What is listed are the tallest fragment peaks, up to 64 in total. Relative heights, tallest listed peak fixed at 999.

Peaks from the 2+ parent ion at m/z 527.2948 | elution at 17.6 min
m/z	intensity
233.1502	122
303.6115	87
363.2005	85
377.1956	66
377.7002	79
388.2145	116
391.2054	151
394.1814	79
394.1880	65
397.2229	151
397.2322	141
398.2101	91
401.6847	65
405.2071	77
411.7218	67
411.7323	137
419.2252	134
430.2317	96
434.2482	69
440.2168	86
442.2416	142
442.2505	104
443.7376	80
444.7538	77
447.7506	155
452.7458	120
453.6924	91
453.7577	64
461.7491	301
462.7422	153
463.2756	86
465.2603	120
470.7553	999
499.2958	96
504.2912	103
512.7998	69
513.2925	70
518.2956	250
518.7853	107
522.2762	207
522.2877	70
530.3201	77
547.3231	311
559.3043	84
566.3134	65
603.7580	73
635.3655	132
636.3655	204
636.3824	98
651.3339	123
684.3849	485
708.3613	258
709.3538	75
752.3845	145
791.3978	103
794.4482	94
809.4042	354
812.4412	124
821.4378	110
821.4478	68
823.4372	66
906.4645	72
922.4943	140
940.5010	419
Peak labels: 233.1502 is y2; 419.2252 is y3; 547.3231 is y4; 684.3849 is y5; 812.4412 is y6; 442.2416 is y7 2+; 940.5010 is y8; 470.7553 is y8 2+; 635.3655 is b6; 821.4378 is b7; 922.4943 is b8; 461.7491 is b8 2+; 398.2101 is y6-NH3 2+; 452.7458 is b8-H2O 2+; 518.2956 is parent-H2O 2+; 518.7853 is parent-NH3 2+; 394.1814 is int GAQH; 465.2603 is int AQHK
Best match: IGAQHKWTL
Confidence in the match: secure
PTMs: none; Chemical formula: C49H76N14O12; Theoretical neutral mass: 1052.5767 Da; Mass error: -1.6 ppm; Backbone bonds with an ion: 8 of 8; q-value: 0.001; Taxon: Mus musculus; Observed mass: 1052.575 Da; Order not shown by the fragments: none

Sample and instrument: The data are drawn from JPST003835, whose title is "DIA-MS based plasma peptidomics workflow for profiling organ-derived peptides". Sample: Mus musculus. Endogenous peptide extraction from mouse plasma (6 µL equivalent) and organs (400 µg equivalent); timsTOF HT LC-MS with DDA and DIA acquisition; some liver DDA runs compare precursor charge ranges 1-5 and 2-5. Experimental condition: material: plasma; extract: endogenous peptide extract. There was no protease digestion in this experiment. Mass spectrometer: timsTOF HT.